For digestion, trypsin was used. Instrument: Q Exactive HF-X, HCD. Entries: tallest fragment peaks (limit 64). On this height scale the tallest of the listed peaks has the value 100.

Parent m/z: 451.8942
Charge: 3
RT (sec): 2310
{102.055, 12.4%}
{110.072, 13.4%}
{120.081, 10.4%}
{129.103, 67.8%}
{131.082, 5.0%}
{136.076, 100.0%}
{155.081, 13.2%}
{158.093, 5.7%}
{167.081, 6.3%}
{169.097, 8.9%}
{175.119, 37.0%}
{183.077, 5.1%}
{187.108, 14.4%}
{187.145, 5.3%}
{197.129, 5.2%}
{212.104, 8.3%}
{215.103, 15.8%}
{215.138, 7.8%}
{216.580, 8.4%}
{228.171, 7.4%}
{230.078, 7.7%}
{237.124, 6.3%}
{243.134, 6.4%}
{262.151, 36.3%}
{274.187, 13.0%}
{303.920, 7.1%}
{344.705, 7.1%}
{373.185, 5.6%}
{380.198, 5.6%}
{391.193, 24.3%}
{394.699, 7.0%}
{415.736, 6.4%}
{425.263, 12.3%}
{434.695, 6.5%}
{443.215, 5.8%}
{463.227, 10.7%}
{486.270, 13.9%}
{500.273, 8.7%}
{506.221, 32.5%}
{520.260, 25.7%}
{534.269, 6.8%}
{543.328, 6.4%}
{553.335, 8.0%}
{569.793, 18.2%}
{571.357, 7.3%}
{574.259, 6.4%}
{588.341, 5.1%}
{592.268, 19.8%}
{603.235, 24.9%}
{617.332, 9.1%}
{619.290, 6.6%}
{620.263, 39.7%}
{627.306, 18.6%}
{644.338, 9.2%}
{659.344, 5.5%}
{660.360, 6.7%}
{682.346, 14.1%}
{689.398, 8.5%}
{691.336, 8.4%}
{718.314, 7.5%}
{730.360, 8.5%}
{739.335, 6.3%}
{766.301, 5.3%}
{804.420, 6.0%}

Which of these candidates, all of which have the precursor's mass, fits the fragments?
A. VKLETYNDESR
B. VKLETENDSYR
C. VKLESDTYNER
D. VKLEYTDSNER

Which one? A, VKLETYNDESR. b and y ions that find a matching peak: 6 for A, 2 for B, 2 for C and 3 for D.

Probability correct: 98%
Peak annotations:
- 102.06: imm E
- 136.08: imm Y
- 158.09: y_1-NH3
- 175.12: y_1
- 228.17: b_2
- 262.15: y_2
- 373.19: y_3-H2O
- 391.19: y_3
- 506.22: y_4
- 553.34: b_5-H2O
- 603.24: y_5-NH3
- 619.29: y_10-NH3++
- 620.26: y_5
- 766.30: y_6-NH3